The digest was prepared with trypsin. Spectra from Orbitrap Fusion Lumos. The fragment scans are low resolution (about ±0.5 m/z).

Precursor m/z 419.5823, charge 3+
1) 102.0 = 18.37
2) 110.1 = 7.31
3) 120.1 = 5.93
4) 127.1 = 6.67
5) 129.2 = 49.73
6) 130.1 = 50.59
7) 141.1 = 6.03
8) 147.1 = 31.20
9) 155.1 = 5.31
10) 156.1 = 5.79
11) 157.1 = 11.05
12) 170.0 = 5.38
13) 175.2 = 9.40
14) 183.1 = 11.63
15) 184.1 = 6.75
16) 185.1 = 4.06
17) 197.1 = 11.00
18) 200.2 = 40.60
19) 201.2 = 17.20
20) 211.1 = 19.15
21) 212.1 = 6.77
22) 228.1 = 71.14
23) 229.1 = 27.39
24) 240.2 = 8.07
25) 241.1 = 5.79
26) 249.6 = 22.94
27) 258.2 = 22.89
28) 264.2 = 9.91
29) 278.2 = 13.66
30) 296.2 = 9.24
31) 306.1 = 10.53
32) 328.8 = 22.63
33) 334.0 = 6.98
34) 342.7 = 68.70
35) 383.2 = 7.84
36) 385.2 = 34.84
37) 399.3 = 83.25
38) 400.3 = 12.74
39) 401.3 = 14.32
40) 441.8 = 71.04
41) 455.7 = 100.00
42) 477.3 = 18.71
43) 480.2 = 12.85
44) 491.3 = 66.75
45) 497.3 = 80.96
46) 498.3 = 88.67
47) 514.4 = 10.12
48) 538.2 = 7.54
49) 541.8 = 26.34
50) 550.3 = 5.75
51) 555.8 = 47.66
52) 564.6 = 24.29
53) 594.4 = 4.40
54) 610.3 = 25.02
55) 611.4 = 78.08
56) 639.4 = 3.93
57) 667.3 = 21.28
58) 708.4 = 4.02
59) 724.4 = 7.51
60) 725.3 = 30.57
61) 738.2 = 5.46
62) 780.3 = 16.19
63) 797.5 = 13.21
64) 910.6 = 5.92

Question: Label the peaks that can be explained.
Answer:
147.1	y1 +K
157.1	b2++ +RR
342.7	b5++ +IEE
797.5	b6 +L
399.3	b6++
910.6	b7 +L
455.7	b7++
491.3	b8++ +A
555.8	b9++ +E
258.2	y2-H2O
541.8	y9-H2O++
296.2	b2-NH3
538.2	b4-NH3
129.2	a1 or y1-H2O
278.2	b4++ or y5-H2O++

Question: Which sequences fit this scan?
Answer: RRIEELLAEK - high

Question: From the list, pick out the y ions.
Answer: y1.